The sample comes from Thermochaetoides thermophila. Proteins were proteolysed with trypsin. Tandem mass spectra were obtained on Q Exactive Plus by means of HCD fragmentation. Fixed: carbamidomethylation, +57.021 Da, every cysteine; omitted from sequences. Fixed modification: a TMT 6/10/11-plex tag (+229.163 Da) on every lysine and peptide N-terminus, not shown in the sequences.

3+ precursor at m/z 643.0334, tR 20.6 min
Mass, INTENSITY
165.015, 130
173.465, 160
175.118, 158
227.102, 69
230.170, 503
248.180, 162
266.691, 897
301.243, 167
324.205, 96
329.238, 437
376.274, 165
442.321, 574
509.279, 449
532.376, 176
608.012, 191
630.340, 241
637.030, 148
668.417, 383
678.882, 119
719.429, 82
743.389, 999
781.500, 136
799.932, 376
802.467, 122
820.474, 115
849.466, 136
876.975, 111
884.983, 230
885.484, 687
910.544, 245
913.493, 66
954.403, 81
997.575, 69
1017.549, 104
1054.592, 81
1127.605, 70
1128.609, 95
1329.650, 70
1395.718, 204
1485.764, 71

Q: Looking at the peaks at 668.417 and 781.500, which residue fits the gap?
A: That is a gap of 113.083, so it matches leucine or isoleucine (L/I) (residue mass 113.084).

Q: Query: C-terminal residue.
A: Arginine, written R.

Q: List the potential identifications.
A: VIPELESGPEDKR (confidence 99%)

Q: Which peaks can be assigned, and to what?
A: 175.118 (y(1)), 532.376 (y(2)), 266.691 (y(2)++), 324.205 (y(3)++), 1017.549 (y(7)), 509.279 (y(7)++), 630.340 (y(9)++), 1485.764 (y(11)), 743.389 (y(11)++), 799.932 (y(12)++), 329.238 (b(1)), 442.321 (b(2)), 668.417 (b(4)), 781.500 (b(5)), 910.544 (b(6)), 997.575 (b(7)), 1054.592 (b(8)), 1395.718 (b(11)), 913.493 (y(6)-NH3), 301.243 (a(1)), 637.030 (parent-H2O+++), 227.102 (internal-PE), 230.170 (intact tag)